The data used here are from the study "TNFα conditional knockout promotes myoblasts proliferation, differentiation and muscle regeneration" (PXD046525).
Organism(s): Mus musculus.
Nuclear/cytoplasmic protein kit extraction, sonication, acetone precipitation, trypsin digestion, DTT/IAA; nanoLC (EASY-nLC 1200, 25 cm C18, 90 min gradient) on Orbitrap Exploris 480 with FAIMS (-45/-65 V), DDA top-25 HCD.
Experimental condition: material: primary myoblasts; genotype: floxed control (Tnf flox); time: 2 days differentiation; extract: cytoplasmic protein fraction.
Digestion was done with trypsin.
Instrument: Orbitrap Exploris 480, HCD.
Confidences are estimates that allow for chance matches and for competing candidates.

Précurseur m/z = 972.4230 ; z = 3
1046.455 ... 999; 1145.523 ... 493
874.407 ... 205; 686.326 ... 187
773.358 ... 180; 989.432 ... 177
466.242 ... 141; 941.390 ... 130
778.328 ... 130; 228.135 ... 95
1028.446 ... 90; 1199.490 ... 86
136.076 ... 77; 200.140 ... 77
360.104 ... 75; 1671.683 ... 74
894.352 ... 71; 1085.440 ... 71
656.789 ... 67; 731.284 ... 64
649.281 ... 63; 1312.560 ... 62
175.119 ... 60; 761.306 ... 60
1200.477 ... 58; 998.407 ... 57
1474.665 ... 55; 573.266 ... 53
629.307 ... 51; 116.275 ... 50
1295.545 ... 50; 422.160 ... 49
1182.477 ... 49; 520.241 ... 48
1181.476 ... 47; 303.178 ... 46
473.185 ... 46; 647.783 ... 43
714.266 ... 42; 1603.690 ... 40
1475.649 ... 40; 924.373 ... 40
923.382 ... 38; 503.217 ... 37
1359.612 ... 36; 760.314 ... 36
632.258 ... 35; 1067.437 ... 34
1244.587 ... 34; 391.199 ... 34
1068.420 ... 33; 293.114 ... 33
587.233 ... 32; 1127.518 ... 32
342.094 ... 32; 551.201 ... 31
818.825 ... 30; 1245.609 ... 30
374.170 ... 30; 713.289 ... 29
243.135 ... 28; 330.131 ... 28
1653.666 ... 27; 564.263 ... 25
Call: QVYEEEYGSNLEDDVVGDTSGYYQR (0.99)
Modified residues: none
Formula: C125H179N31O50
Calculated monoisotopic mass: 2914.2417 Da
Error: +1.9 ppm
Protein match: Annexin A5 (Anxa5, P48036)
Organism: Mus musculus
Residues whose order the peaks leave open: Q1-V2, E12-D13
Peak identities:
136.076,immonium Y
175.119,y1
200.140,a2
228.135,b2
243.135,int. LE
293.114,int. YE
303.178,y2
330.131,int. DDV
342.094,int. EDD-H2O
360.104,int. EDD
374.170,b3-NH3
391.199,b3
466.242,y3
503.217,b4-NH3
520.241,b4
551.201,int. YEEE
564.263,y10-H2O++
573.266,y10++
629.307,y4
632.258,b5-NH3
649.281,b5
686.326,y5
760.314,b6-H2O
761.306,b6-NH3
773.358,y6
778.328,b6
874.407,y7
923.382,b7-H2O
941.390,b7
989.432,y8
998.407,b8
1028.446,y9-H2O
1046.455,y9
1067.437,b9-H2O
1068.420,b9-NH3
1085.440,b9
1127.518,y10-H2O
1145.523,y10
1181.476,b10-H2O
1182.477,b10-H2O isotope
1199.490,b10
1244.587,y11
1295.545,b11-NH3
1312.560,b11
1359.612,y12
1603.690,y14
1653.666,b14-H2O